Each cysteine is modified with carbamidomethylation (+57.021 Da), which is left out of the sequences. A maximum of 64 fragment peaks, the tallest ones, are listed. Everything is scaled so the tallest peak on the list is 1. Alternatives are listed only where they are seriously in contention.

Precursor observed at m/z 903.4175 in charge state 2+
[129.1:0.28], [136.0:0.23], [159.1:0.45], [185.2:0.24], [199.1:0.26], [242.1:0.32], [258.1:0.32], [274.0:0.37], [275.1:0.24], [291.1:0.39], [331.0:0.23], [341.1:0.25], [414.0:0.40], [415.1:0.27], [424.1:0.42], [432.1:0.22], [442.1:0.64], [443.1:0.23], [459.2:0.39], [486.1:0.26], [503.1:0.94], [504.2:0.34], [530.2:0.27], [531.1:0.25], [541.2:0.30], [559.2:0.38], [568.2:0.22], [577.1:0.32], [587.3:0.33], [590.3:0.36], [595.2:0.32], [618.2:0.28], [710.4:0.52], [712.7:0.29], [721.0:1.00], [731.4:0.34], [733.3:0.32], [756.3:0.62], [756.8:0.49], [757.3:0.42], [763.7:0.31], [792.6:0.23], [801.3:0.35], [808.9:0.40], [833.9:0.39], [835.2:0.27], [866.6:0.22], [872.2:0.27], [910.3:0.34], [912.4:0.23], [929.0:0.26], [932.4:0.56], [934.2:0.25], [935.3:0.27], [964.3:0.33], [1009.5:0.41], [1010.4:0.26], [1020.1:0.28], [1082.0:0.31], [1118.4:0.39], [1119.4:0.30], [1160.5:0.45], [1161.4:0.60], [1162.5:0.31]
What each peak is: 129.1 y1-H2O | 159.1 W immonium | 274.0 b3 | 275.1 y2 | 432.1 a4 | 459.2 y4 | 530.2 y5 | 541.2 b5-H2O | 559.2 b5 | 932.4 y9 | 1118.4 y10 | 1119.4 y10 iso1
Peptide: EGSWVEWGNACAALQK, 90%
Molecular formula: C79H116N22O25S
Mass error: +0.1 ppm
Share of listed intensity explained: 18%
Bond coverage: 7 of 15
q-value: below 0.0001
Protein: RuBisCO accumulation factor 1 (raf1, Q10XM9)
Organism: Trichodesmium erythraeum

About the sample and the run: The sample was sourced from Trichodesmium erythraeum IMS101. Experimental condition: strain: IMS101. Enzymatic digestion was performed using trypsin. The instrument was Orbitrap Fusion. Fragment m/z values are accurate only to about 0.5.